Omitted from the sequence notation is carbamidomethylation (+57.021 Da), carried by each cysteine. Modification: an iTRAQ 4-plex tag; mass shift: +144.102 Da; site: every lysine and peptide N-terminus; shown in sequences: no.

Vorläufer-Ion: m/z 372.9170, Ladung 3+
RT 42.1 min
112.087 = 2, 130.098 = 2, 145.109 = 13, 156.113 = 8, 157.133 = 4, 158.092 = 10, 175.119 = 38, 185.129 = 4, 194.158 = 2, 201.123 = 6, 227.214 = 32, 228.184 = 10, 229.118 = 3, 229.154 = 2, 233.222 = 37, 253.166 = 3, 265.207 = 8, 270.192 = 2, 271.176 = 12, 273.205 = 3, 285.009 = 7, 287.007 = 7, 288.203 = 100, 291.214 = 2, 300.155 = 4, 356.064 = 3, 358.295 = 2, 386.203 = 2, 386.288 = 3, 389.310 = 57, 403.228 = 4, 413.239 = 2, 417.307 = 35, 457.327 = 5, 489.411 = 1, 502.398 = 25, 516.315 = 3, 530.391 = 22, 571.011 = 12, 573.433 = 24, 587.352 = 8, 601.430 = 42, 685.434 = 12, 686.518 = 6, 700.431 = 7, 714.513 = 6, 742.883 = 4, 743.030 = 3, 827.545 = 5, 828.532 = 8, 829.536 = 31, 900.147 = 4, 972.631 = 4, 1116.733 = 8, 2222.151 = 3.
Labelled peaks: 175.119 (y1+) | 288.203 (y2+) | 403.228 (y3+) | 516.315 (y4+) | 587.352 (y5+) | 700.431 (y6+) | 417.307 (b1+) | 530.391 (b2+) | 601.430 (b3+) | 714.513 (b4+) | 829.536 (b5+) | 158.092 (y1-NH3+) | 270.192 (y2-H2O+) | 271.176 (y2-NH3+) | 386.203 (y3-NH3+) | 389.310 (a1+) | 502.398 (a2+) | 573.433 (a3+) | 686.518 (a4+) | 1116.733 (precursor+) | 157.133 (int LA-CO) | 185.129 (int LA) | 201.123 (int LD-CO) | 229.118 (int LD) | 300.155 (int ALD) | 413.239 (int LALD) | 112.087 (immonium R-NH3) | 145.109 (whole tag)
Proposed peptides:
1) KLALDIR (prob. 99%)
PTMs: only the fixed ones; Chemical formula: C45[13C]6H93N13[15N]2O12; Precursor error: +1.9 ppm; Share of listed intensity explained: 72%; Cleavages seen: 6 of 6; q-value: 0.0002; Protein: UPF0237 protein E8M63_10505 (E8M63_10505, A0A1D3G640); Protein positions: 71-77; Organism: Neisseria gonorrhoeae; Neutral mass: 1115.729 Da; Order not fixed by the main ion series: none

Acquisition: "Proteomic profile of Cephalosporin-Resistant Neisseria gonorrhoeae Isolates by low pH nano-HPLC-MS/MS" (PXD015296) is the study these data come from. Sample organism: Neisseria gonorrhoeae. Cells grown 20 h on GC agar, lysed in urea/SDS with sonication, reduced, alkylated, acetone-precipitated, trypsin-digested, iTRAQ 4plex labelled and pooled; high-pH RP fractionation into 12 fractions; nano-LC C18 on Q Exactive. Experimental condition: material: cells; medium: GC agar; time: 20 h growth; extract: whole-cell lysate, tryptic peptides; itraq channels: reference strain ATCC 49226 (114) and three cephalosporin-resistant clinical isolates (115, 116, 117). Protein cleavage by trypsin. Tandem mass spectra were obtained on Q Exactive.